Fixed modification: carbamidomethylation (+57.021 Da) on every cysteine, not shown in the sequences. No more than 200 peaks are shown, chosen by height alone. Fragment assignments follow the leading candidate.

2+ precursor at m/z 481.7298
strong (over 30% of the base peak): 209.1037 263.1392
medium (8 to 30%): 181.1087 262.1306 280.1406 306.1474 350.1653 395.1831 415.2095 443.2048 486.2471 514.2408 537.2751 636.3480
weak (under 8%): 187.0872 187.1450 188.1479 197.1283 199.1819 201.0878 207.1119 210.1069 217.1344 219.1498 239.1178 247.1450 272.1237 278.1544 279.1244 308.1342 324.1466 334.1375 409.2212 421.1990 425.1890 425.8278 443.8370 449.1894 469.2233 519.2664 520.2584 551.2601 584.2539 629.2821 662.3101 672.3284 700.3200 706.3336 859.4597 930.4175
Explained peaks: 263.1392 [y(2) +PF] | 520.2584 [y(4) +AW] | 209.1037 [b(2) +HA] | 280.1406 [b(3) +A] | 443.2048 [b(4) +Y] | 514.2408 [b(5) +A] | 700.3200 [b(6) +W] | 262.1306 [b(3)-H2O] | 425.1890 [b(4)-H2O] | 181.1087 [a(2)] | 415.2095 [a(4)] | 486.2471 [a(5)] | 672.3284 [a(6)] | 306.1474 [int(AAY)] | 210.1069 [b(2) iso1]
Peptide call: HAAYAWPF (confidence 0.95)
Mods: none | Molecular formula: C49H59N11O10 | Explained intensity: 71% | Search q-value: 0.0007 | Cleavage: one end was not made by the enzyme | Order not fixed by the main ion series: H1-A2, P7-F8

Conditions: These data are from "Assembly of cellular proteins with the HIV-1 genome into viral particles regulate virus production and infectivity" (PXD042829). The specimen is from Homo sapiens. Sample conditions: strain: SupT1; material: whole-cell lysate; dataset: whole-cell proteome. Peptides were produced with trypsin as the protease. Note that the instrument was Q Exactive. Note that fragments of known charge are reported as if singly charged.